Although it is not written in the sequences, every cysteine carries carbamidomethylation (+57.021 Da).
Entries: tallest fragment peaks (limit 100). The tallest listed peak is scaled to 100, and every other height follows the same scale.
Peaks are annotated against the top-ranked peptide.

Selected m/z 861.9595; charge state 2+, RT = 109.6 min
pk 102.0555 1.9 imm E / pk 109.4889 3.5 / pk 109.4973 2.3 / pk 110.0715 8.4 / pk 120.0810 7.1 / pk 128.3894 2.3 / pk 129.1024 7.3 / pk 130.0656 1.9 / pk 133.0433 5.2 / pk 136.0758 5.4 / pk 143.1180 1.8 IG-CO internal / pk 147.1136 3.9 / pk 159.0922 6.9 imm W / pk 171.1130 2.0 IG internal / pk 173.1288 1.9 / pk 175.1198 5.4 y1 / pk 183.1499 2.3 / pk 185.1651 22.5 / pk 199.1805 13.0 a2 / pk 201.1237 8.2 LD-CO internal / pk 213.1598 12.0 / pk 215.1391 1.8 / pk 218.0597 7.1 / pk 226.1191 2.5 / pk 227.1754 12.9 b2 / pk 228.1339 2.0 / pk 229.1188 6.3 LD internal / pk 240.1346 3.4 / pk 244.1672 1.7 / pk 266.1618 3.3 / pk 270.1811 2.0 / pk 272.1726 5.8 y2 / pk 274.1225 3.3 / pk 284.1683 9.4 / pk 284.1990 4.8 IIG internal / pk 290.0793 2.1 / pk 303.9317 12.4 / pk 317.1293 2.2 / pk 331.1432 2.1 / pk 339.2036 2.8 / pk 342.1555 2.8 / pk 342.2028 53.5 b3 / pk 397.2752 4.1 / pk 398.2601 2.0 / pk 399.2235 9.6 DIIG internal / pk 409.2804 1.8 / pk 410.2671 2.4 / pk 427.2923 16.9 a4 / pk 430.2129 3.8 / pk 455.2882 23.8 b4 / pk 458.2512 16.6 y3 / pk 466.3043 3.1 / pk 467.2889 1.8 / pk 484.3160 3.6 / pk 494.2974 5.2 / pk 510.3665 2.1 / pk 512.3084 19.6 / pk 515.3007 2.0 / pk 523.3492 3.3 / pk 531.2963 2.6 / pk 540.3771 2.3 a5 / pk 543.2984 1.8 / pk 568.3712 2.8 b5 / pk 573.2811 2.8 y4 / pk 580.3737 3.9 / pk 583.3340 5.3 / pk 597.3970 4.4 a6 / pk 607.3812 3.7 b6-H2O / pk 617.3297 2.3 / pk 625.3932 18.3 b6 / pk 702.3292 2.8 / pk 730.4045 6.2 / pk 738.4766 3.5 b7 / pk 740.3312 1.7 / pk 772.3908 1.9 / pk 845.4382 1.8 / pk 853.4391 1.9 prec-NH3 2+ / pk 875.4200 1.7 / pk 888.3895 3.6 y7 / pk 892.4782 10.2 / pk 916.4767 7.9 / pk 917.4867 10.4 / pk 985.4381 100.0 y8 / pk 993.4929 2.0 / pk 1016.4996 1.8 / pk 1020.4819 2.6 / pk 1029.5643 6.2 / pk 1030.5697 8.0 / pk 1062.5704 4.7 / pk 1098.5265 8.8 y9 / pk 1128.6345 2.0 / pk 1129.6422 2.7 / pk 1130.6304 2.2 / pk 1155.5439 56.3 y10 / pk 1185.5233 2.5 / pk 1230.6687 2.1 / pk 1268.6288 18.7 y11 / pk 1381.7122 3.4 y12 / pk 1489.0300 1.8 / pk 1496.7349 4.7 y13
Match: ILDIIGLPGEEDWPR (prob. 99%)
Molecular formula: C79H123N19O24
Calculated monoisotopic mass: 1721.8988 Da
Matched intensity: 59%
Bonds covered: 11 of 14
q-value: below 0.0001
Protein match: Cyclin-dependent kinase 6 (Cdk6, Q64261)
Species: Mus musculus
Residues the ladder does not order: G9-E11

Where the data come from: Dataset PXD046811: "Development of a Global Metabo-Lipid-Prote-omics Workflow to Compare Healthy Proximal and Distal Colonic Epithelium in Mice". Biological source: Mus musculus. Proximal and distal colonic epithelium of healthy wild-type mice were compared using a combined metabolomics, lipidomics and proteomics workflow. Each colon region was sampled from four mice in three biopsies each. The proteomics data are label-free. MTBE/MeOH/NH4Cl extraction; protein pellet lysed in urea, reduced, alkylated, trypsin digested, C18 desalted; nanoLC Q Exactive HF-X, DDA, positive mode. Experimental condition: genotype: wild type; health: healthy. The sample was digested using trypsin. Note that the data were acquired on Q Exactive HF-X with HCD fragmentation.